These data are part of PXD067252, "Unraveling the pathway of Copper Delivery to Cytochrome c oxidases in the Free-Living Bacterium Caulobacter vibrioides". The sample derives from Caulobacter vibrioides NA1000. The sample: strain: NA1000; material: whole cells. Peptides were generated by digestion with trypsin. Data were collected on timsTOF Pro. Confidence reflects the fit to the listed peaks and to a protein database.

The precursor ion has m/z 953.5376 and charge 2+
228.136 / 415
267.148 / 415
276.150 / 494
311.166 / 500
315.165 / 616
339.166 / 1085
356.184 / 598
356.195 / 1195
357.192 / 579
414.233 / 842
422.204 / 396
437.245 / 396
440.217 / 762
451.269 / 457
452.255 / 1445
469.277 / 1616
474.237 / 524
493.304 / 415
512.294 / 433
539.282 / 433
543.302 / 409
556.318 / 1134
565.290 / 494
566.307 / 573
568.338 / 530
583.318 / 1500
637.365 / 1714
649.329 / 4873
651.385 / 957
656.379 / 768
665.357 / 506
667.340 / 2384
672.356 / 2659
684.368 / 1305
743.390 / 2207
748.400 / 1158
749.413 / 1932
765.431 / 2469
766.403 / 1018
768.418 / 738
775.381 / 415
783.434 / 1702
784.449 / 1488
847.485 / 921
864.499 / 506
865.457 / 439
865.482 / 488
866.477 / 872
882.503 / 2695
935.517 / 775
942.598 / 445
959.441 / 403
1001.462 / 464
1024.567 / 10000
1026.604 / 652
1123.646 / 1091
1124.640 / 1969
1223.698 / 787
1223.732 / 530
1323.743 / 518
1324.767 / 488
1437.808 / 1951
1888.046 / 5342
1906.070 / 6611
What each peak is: 228.136 is b2, 315.165 is int. NTV, 339.166 is b3-NH3, 356.195 is b3, 414.233 is int. NTVV, 451.269 is b4-H2O, 452.255 is b4-NH3, 469.277 is b4, 583.318 is b5, 667.340 is b6-NH3, 672.356 is y6, 684.368 is b6, 743.390 is y7, 765.431 is b7-H2O, 766.403 is b7-NH3, 783.434 is b7, 864.499 is b8-H2O, 865.482 is b8-NH3, 882.503 is b8, 1024.567 is y10, 1123.646 is y11, 1323.743 is y13, 1437.808 is y14, 1906.070 is precursor
Proposed sequence: QVQINTVVPALAPAEVEK 0.99
Mods: none; Formula: C85H144N22O27; Monoisotopic mass: 1905.0571 Da; Matched intensity: 55%; Backbone bonds with an ion: 9 of 17; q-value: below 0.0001; Protein match: AcrB-family cation/multidrug efflux pump (CCNA_02809, A0A0H3CBK5); Position in protein: 46-63; Observed mass: 1905.061 Da; Residues whose order the peaks leave open: Q1-V2, P9-L11, P13-K18